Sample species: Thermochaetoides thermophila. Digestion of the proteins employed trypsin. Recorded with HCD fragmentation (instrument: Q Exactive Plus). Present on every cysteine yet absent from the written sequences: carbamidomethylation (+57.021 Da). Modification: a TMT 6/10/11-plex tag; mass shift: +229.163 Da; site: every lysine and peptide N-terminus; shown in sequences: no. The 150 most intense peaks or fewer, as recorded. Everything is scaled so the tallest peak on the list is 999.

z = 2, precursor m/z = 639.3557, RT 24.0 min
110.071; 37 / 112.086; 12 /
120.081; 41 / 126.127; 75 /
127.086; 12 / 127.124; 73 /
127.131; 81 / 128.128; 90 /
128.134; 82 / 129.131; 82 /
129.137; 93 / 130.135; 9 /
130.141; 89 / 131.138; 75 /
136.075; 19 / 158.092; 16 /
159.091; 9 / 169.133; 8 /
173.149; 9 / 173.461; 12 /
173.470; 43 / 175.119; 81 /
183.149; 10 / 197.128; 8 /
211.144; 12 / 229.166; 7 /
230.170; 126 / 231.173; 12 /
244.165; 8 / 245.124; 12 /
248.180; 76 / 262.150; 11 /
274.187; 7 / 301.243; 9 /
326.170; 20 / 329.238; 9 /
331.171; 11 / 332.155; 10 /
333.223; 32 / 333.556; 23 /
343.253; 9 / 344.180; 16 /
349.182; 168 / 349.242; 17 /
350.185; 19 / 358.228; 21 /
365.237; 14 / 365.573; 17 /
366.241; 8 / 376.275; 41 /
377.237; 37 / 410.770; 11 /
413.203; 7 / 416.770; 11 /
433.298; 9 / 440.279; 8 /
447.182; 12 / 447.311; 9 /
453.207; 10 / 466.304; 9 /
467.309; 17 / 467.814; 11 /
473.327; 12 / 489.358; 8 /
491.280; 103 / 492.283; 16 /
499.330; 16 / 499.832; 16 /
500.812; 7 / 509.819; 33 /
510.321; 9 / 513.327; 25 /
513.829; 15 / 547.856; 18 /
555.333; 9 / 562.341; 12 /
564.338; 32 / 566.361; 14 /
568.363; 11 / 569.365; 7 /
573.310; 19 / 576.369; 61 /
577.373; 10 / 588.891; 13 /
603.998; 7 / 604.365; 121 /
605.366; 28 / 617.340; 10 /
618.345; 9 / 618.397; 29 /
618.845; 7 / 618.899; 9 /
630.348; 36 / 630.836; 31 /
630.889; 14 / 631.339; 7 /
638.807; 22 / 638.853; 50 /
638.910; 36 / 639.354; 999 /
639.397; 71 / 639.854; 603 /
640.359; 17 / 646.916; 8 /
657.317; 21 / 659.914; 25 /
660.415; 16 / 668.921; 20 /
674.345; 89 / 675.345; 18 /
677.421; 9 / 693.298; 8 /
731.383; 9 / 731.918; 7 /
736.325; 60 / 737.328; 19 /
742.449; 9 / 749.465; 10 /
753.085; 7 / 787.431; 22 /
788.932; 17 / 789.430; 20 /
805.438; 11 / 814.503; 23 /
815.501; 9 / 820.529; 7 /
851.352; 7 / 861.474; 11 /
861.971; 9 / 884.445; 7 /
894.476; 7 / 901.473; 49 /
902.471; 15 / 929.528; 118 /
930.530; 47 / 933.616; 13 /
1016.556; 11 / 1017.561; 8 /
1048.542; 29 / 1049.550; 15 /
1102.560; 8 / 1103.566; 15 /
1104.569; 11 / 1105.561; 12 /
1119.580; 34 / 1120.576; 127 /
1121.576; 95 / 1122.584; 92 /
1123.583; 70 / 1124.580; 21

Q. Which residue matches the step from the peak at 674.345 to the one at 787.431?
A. The distance between the peaks is 113.086, which fits the residue mass of leucine or isoleucine (L/I), 113.084.

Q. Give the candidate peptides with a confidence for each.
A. FNIPLDSSR
Match probability: 99%

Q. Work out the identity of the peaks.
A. 112.086 [Imm-R-NH3], 120.081 [Imm-F], 126.127 [reporter ion], 127.124 [reporter ion], 127.131 [reporter ion], 128.128 [reporter ion], 128.134 [reporter ion], 129.131 [reporter ion], 129.137 [reporter ion], 130.135 [reporter ion], 130.141 [reporter ion], 131.138 [reporter ion], 158.092 [y1-NH3], 175.119 [y1], 183.149 [internal-IP-CO], 211.144 [internal-IP], 230.170 [cleaved tag], 231.173 [cleaved tag 13C], 245.124 [y2-NH3], 262.150 [y2], 326.170 [internal-PLD], 331.171 [y3-H2O], 332.155 [y3-NH3], 349.182 [y3], 349.242 [a1], 350.185 [y3 13C], 377.237 [b1], 413.203 [internal-PLDS], 447.182 [y4-NH3], 491.280 [b2], 492.283 [b2 13C], 576.369 [a3], 577.373 [a3 13C], 604.365 [b3], 605.366 [b3 13C], 630.348 [prec-H2O²⁺], 630.836 [prec-NH3²⁺], 631.339 [prec-NH3²⁺ 13C], 639.354 [prec²⁺], 639.854 [prec²⁺ 13C], 640.359 [prec²⁺ 13C2], 657.317 [y6-NH3], 674.345 [y6], 675.345 [y6 13C], 787.431 [y7], 814.503 [b5], 815.501 [b5 13C], 884.445 [y8-NH3], 901.473 [y8], 902.471 [y8 13C], 929.528 [b6], 930.530 [b6 13C], 1016.556 [b7], 1017.561 [b7 13C]

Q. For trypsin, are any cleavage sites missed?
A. Missed sites: 0.

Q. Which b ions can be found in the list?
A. b1, b2, b3, b5, b6 and b7.

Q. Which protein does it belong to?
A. GDP-Man:Man(3)GlcNAc(2)-PP-Dol alpha-1,2-mannosyltransferase (CTHT_0015870, G0S238, Chaetomium thermophilum), residues 163 to 171.